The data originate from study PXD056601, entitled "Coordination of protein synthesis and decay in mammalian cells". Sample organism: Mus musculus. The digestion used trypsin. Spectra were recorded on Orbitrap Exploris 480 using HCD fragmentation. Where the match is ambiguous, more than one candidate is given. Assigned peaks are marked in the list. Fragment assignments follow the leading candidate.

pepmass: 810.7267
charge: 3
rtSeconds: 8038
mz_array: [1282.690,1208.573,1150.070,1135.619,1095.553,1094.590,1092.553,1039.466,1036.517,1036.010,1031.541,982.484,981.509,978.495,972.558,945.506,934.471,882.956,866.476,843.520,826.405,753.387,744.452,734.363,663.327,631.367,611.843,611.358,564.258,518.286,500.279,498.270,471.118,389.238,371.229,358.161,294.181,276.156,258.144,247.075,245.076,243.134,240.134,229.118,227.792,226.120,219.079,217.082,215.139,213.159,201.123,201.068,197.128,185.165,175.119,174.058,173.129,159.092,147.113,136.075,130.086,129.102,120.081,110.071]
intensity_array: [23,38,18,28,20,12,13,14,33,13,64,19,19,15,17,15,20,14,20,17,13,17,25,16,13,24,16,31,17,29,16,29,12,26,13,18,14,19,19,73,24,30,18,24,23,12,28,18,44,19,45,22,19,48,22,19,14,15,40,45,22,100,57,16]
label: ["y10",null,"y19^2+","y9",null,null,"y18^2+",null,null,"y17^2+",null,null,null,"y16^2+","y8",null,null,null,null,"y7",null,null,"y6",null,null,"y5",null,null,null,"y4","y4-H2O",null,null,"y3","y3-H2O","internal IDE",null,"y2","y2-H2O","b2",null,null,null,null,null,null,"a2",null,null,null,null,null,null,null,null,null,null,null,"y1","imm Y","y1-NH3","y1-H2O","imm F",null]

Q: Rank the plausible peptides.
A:
1. MDIDEDTAEKFYEVLLELEK [99%]

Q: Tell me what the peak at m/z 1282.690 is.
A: At m/z 1282.690: y10, corresponding to the last 10 residues (FYEVLLELEK), charge 1+.